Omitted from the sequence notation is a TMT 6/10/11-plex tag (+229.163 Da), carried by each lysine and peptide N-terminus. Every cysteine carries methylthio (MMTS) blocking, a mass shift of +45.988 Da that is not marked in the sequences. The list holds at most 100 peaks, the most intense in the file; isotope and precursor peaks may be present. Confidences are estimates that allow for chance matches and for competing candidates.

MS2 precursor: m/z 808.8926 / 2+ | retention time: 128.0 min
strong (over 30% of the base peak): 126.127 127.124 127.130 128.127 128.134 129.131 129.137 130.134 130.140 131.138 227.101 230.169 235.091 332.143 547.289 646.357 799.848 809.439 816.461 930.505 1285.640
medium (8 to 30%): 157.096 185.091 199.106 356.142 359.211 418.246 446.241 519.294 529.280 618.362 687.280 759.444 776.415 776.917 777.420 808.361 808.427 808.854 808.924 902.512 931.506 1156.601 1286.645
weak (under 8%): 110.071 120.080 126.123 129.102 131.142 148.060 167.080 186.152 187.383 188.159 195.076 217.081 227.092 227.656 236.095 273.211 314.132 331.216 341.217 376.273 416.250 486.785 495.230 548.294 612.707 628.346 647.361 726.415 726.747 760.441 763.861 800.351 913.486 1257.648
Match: ESTVLGNPEEPSE (0.99)
Modified residues: only the fixed ones | Chemical formula: C65[13C]4H110N15[15N]O28 | Theoretical neutral mass: 1615.7780 Da | Cleavages seen: 11 of 12 | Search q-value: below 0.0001 | Organism: Rattus norvegicus | Observed mass: 1615.771 Da | Residues whose order the peaks leave open: P8-E9
Assigned peaks:
  332.143 y3
  930.505 b7
  1285.640 b10
  230.169 cleaved tag
  646.357 b4
  127.130 reporter ion
  130.140 reporter ion
  127.124 reporter ion
  129.131 reporter ion
  126.127 reporter ion
  235.091 y2
  547.289 b3
  130.134 reporter ion
  128.134 reporter ion
  128.127 reporter ion
  129.137 reporter ion
  131.138 reporter ion
  227.101 int(PE)
  816.461 b6
  356.142 int(PEE)
  1286.645 b10 isotope
  185.091 int(PS)
  759.444 b5
  359.211 b1
  446.241 b2
  199.106 int(PE-CO)
  157.096 int(PS-CO)
  519.294 a3
  931.506 b7 isotope
  618.362 a4
  1156.601 b9
  687.280 y6
  529.280 b3-H2O
  902.512 a7
  418.246 a2
  913.486 b7-NH3
  1257.648 a10
  331.216 a1
  760.441 b5 isotope
  314.132 y3-H2O
  628.346 b4-H2O
  148.060 y1
  217.081 y2-H2O
  647.361 b4 isotope
  548.294 b3 isotope
  236.095 y2 isotope
  167.080 int(PS-H2O)
  131.142 reporter ion
  126.123 reporter ion

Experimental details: Species in the dataset: Mus musculus and Rattus norvegicus. The digestion used trypsin. The instrument was Q Exactive HF.